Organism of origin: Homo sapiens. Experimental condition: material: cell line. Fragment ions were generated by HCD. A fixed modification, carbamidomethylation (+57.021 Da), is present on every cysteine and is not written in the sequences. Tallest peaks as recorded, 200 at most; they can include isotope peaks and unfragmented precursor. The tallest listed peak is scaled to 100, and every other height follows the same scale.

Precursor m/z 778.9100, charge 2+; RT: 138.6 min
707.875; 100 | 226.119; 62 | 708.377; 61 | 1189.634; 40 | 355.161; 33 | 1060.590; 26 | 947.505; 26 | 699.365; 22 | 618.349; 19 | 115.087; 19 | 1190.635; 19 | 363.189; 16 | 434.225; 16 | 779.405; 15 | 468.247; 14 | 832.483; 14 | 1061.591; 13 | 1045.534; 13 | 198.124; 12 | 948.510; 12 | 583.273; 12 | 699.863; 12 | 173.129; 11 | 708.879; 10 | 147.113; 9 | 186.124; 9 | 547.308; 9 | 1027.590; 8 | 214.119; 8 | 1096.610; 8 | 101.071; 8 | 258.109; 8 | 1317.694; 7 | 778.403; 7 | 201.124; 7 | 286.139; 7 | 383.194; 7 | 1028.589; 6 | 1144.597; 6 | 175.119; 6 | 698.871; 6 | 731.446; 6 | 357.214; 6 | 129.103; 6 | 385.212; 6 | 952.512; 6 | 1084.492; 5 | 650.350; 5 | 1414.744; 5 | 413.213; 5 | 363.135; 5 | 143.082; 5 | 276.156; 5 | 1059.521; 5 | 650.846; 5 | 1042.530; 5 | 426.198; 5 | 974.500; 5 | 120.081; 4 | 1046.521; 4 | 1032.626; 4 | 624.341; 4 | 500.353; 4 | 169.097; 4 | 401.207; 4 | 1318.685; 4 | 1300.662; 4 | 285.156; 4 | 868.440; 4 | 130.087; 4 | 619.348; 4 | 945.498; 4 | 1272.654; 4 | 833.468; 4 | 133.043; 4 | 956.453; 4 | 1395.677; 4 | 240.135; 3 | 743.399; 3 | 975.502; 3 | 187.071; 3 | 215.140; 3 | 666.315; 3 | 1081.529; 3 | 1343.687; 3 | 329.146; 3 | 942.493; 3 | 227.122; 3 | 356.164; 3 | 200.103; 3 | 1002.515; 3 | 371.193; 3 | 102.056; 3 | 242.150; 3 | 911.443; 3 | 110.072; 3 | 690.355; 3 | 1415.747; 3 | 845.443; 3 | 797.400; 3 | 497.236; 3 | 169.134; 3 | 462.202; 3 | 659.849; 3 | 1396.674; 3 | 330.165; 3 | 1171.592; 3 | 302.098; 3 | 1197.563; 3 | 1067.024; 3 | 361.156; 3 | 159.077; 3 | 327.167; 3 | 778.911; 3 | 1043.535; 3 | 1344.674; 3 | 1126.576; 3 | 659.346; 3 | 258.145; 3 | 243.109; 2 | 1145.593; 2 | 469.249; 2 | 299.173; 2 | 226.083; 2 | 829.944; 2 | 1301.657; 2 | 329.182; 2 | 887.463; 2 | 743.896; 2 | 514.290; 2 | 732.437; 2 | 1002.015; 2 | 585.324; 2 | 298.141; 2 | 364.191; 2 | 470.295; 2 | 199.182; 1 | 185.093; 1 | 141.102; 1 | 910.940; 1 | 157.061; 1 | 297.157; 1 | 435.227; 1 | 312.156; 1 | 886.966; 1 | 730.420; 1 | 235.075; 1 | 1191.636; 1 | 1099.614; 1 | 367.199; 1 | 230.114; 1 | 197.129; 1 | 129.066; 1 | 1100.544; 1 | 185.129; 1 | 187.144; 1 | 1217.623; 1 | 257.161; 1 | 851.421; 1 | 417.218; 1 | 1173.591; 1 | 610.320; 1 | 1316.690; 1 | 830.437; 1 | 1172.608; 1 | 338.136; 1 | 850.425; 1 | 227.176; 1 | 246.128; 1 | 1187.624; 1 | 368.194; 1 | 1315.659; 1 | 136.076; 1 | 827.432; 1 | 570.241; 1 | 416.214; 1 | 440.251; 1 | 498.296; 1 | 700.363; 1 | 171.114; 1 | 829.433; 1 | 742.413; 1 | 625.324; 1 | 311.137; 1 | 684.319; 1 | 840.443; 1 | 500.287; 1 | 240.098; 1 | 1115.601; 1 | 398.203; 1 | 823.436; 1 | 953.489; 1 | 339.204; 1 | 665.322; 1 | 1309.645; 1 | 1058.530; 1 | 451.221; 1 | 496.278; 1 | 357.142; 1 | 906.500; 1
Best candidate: AAPQELDTIALASEK [firm]
Modified residues: none; Molecular formula: C67H113N17O25; Calculated monoisotopic mass: 1555.8094 Da; Bond coverage: 13 of 14
Identified fragments:
- 101.071: imm(Q)
- 102.056: imm(E)
- 115.087: a2
- 129.103: y1-H2O
- 130.087: y1-NH3
- 141.102: int(AP-CO)
- 143.082: b2
- 147.113: y1
- 159.077: int(AS)
- 169.097: int(AP)
- 185.129: int(IA)
- 187.144: int(TI-CO)
- 197.129: int(TI-H2O)
- 198.124: int(PQ-CO)
- 215.140: int(TI)
- 226.119: int(PQ)
- 227.122: int(PQ) isotope
- 230.114: int(QE-CO)
- 240.098: int(QE-H2O)
- 240.135: b3
- 258.109: int(QE)
- 258.145: y2-H2O
- 276.156: y2
- 297.157: int(APQ)
- 312.156: int(LDT-H2O)
- 330.165: int(LDT)
- 355.161: int(PQE)
- 356.164: int(PQE) isotope
- 357.214: y7-H2O++
- 363.189: y3
- 364.191: y3 isotope
- 368.194: b4
- 371.193: int(QEL)
- 401.207: int(DTIA)
- 416.214: y4-H2O
- 426.198: int(APQE)
- 434.225: y4
- 435.227: y4 isotope
- 468.247: int(PQEL)
- 469.249: int(PQEL) isotope
- 497.236: b5
- 547.308: y5
- 583.273: int(PQELD)
- 610.320: b6
- 618.349: y6
- 619.348: y6 isotope
- 650.350: y12-H2O++
- 650.846: y12-H2O++ isotope
- 659.346: y12++
- 659.849: y12++ isotope
- 684.319: int(PQELDT)
- 698.871: y13-H2O++
- 699.365: y13-NH3++
- 699.863: y13-NH3++ isotope
- 700.363: y13-NH3++ 2nd isotope
- 707.875: y13++
- 708.377: y13++ isotope
- 708.879: y13++ 2nd isotope
- 743.399: y14++
- 743.896: y14++ isotope
- 778.911: precursor++
- 832.483: y8
- 947.505: y9
- 948.510: y9 isotope
- 1060.590: y10
- 1061.591: y10 isotope
- 1189.634: y11
- 1190.635: y11 isotope
- 1191.636: y11 2nd isotope
- 1300.662: y12-NH3
- 1301.657: y12-NH3 isotope
- 1317.694: y12
- 1414.744: y13
- 1415.747: y13 isotope